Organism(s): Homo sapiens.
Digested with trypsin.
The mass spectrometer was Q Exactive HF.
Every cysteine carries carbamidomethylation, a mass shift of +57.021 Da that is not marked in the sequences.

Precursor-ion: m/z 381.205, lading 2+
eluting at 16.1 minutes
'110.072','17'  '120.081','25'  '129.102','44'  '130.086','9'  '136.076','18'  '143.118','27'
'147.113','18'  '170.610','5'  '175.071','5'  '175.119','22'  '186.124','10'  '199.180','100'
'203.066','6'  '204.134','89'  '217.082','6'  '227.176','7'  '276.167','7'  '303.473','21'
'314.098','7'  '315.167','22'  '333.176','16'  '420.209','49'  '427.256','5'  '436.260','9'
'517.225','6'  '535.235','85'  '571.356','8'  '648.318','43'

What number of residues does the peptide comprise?
7 amino acid residues.

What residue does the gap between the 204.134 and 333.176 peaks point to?
The gap is 129.042, which matches glutamine (Q) with deamidation, residue mass 129.043.

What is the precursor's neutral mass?
760.395 Da, calculated as (m/z − 1.00728) × 2.

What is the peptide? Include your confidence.
- LLDSQ(deam)GK (prob. 99%)

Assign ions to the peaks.
199.180 -> a2, 204.134 -> y2, 535.235 -> y5, 420.209 -> y4, 129.102 -> y1-18, 648.318 -> y6, 315.167 -> y3-18, 147.113 -> y1, 333.176 -> y3, 186.124 -> y2-18, 130.086 -> y1-17, 227.176 -> b2, 517.225 -> y5-18, 217.082 -> int. SQ(deam), 203.066 -> int. DS, 175.071 -> int. DS-28

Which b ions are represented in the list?
b2.

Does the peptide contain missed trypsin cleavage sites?
Zero.